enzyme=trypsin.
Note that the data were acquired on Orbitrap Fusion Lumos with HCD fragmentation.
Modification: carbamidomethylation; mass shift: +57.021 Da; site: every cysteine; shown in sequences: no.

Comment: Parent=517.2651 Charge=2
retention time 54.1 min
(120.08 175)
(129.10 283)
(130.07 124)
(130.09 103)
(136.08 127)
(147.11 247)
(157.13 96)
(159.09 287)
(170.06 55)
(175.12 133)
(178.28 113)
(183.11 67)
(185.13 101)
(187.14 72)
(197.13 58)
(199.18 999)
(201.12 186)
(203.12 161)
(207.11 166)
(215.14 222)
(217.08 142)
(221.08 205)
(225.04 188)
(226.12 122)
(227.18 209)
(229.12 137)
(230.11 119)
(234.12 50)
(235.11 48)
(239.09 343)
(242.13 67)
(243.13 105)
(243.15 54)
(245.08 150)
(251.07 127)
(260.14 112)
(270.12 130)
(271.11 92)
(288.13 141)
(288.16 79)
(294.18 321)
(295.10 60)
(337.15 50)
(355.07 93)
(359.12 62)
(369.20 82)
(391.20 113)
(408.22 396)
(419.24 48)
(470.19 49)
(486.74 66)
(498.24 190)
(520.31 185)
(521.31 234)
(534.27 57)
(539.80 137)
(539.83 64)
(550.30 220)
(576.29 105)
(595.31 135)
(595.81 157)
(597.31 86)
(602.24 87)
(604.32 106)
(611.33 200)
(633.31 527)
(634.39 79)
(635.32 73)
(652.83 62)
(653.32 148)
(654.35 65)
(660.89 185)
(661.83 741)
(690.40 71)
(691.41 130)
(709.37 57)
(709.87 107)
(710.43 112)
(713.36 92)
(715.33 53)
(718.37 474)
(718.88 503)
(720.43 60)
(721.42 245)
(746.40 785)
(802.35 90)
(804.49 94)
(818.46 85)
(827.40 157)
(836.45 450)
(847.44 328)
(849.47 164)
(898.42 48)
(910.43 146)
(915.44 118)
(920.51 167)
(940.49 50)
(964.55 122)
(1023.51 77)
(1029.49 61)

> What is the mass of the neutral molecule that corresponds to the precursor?
1032.516 Da, found by subtracting 1.00728 from the m/z and multiplying the difference by 2.

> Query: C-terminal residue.
Arginine (R)

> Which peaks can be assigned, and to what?
175.12 [y1+ +R], 260.14 [y4++ +MVN], 576.29 [y5+ +G], 633.31 [y6+ +G], 746.40 [y7+ +L], 847.44 [y8+ +T], 288.13 [b2+ +WT], 270.12 [b2-H2O+], 159.09 [imm. W]

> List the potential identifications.
#1 WTLGGMVNR [99%]

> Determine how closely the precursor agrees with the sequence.
-1.8 ppm, based on a calculated m/z of 517.2660.

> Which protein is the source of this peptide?
SH3 and PX domain-containing protein 2A (SH3PXD2A, Q5TCZ1), residues 255 to 263.